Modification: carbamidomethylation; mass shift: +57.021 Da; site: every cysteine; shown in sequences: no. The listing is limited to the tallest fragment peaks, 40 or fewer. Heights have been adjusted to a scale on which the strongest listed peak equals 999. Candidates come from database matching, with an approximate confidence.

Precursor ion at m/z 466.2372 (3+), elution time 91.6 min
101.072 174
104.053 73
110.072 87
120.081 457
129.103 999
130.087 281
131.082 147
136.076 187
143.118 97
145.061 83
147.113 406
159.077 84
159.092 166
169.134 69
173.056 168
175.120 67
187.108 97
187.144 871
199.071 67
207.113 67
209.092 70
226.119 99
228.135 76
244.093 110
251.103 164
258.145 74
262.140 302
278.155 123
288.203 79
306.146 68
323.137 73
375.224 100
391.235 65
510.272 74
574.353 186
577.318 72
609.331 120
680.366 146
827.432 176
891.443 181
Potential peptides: {"VDYKANEWLMK": 0.99}
Modified residues: none
Bonds covered: 6 of 10
Protein match: Myosin-14 (MYH14, Q7Z406)
Annotation:
101.072 174 none
104.053 73 imm. M
110.072 87 none
120.081 457 none
129.103 999 y1-H2O
130.087 281 y1-NH3
131.082 147 none
136.076 187 imm. Y
143.118 97 none
145.061 83 none
147.113 406 y1
159.077 84 none
159.092 166 imm. W
169.134 69 none
173.056 168 none
175.120 67 none
187.108 97 a2
187.144 871 none
199.071 67 none
207.113 67 none
209.092 70 none
226.119 99 none
228.135 76 none
244.093 110 none
251.103 164 none
258.145 74 none
262.140 302 none
278.155 123 y2
288.203 79 none
306.146 68 none
323.137 73 none
375.224 100 none
391.235 65 y3
510.272 74 y8(2+)
574.353 186 none
577.318 72 y4
609.331 120 none
680.366 146 none
827.432 176 none
891.443 181 y7

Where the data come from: The sample originates from Homo sapiens. Conditions of this sample: material: colon mucosa biopsy; clinical group: rheumatoid arthritis, gastrointestinal healthy; method: label-free LC-MS/MS, Q Exactive Plus, positive DDA. Peptides were produced with trypsin as the protease. Peptides were fragmented with HCD.